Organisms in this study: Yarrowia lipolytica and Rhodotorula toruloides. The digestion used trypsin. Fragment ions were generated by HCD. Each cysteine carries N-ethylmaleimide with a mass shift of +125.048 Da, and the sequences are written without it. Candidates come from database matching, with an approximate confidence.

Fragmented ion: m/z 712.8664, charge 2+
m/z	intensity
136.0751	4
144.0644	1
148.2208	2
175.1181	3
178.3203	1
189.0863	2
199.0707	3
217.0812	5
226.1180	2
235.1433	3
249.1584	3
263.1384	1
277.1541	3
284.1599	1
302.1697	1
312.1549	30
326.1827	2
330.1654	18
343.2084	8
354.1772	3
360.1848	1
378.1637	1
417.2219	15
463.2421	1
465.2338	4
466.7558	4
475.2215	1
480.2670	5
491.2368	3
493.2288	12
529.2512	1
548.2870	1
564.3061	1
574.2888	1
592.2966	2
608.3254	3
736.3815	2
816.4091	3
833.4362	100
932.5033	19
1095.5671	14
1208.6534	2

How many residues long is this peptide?
Residue count: 12.

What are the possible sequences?
DTLYVPQQHPAR - almost certain

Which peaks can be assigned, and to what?
Imm-Y = 136.0751; y1 = 175.1181; a2 = 189.0863; b2-18 = 199.0707; b2 = 217.0812; internal-PQ = 226.1180; internal-YV-28 = 235.1433; internal-LY-28 = 249.1584; internal-YV = 263.1384; internal-LY = 277.1541; a3 = 302.1697; b3-18 = 312.1549; y3-17 = 326.1827; b3 = 330.1654; y3 = 343.2084; internal-PQQ = 354.1772; y6-17^2+ = 360.1848; y7^2+ = 417.2219; y4-17 = 463.2421; a4 = 465.2338; y8^2+ = 466.7558; b4-18 = 475.2215; y4 = 480.2670; internal-PQQH = 491.2368; b4 = 493.2288; y9^2+ = 548.2870; a5 = 564.3061; b5-18 = 574.2888; b5 = 592.2966; y5 = 608.3254; y6 = 736.3815; y7-17 = 816.4091; y7 = 833.4362; y8 = 932.5033; y9 = 1095.5671; y10 = 1208.6534

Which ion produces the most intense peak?
The ion at m/z 833.4362 is y7, corresponding to the last 7 residues (PQQHPAR), charge 1+.

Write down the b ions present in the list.
b2, b3, b4 and b5.